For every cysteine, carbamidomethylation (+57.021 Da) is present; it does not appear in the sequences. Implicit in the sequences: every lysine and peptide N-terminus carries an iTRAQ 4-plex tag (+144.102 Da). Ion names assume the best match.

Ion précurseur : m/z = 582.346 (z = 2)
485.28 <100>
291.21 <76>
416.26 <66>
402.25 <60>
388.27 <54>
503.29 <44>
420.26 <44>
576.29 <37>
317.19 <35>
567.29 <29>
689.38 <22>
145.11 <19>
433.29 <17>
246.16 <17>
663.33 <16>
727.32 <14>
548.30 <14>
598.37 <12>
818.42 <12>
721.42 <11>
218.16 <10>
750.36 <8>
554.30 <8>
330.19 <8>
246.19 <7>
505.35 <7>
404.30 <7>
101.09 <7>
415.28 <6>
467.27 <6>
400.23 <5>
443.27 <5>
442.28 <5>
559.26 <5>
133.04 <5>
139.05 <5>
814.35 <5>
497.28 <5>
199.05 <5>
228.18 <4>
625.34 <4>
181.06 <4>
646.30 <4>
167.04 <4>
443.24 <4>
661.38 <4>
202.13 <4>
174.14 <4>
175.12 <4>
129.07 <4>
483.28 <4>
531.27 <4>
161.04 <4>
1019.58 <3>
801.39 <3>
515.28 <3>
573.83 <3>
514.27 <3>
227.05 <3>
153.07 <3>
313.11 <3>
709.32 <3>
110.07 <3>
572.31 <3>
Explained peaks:
* 291.21 = y1 +K
* 404.30 = y2 +L
* 505.35 = y3 +T
* 721.42 = y5 +SE
* 202.13 = b1 +G
* 330.19 = b2 +Q
* 443.27 = b3 +I
* 174.14 = a1
* 415.28 = a3
* 573.83 = precursor-NH3²⁺
* 145.11 = whole tag
Proposed sequence: GQISETLK (90%)
Mods: only the fixed ones
Molecular formula: C45[13C]6H90N12[15N]2O16
Calculated mass: 1162.6801 Da
Bonds covered: 6 of 7
Protein match: Hexokinase-1 (HK1, P19367)
Position in protein: 770-777
Taxon: Homo sapiens

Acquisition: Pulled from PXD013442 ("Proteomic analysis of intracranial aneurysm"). Sampled organism(s): Homo sapiens. The sample: material: brain vessel tissue; groups in itraq mix: control and three intracranial aneurysm subgroups (pooled). Proteins were digested with trypsin. Instrument and fragmentation method: LTQ Orbitrap, HCD.